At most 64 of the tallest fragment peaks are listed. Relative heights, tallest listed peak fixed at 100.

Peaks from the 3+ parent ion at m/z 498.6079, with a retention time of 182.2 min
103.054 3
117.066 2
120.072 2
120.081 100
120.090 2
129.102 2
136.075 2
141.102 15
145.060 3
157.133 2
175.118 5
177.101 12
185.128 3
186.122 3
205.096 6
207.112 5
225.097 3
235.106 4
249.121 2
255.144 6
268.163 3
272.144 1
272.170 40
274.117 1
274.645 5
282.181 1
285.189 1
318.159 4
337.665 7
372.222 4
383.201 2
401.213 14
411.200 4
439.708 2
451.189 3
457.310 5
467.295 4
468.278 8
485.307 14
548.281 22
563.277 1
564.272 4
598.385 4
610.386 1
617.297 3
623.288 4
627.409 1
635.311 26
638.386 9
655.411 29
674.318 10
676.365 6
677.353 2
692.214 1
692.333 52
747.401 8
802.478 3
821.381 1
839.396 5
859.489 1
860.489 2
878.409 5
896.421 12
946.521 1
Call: [+57.0215]-KVSILGFGSFEPR (more likely than not); alternatively K[+57.0215]VSILGFGSFEPR (less likely)
Positional isomers that this scan does not fully resolve.
Observed mass: 1492.802 Da
Explained peaks for the leading candidate: 117.066 is internal-GS-CO; 120.081 is Imm-F; 145.060 is internal-GS; 175.118 is y1; 177.101 is internal-GF-CO; 186.122 is b1; 205.096 is internal-GF; 207.112 is internal-SF-CO; 235.106 is internal-SF; 255.144 is y2-NH3; 268.163 is b2-NH3; 272.170 is y2; 274.645 is y4++; 285.189 is b2; 318.159 is y5++; 337.665 is y6-H2O++; 372.222 is b3; 383.201 is y3-H2O; 401.213 is y3; 411.200 is y7-H2O++; 439.708 is y8-H2O++; 457.310 is a4; 467.295 is b4-H2O; 468.278 is b4-NH3; 485.307 is b4; 548.281 is y4; 598.385 is b5; 617.297 is y5-H2O; 635.311 is y5; 638.386 is b6-NH3; 655.411 is b6; 674.318 is y6-H2O; 692.333 is y6; 747.401 is prec++; 802.478 is b7; 821.381 is y7-H2O; 839.396 is y7; 859.489 is b8; 878.409 is y8-H2O; 896.421 is y8; 946.521 is b9

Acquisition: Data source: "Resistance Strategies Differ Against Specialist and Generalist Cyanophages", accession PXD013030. Experimental condition: organism: Synechococcus; treatment: cyanophage infection. Protease for the digest: trypsin. Spectra from Q Exactive, fragmentation method HCD.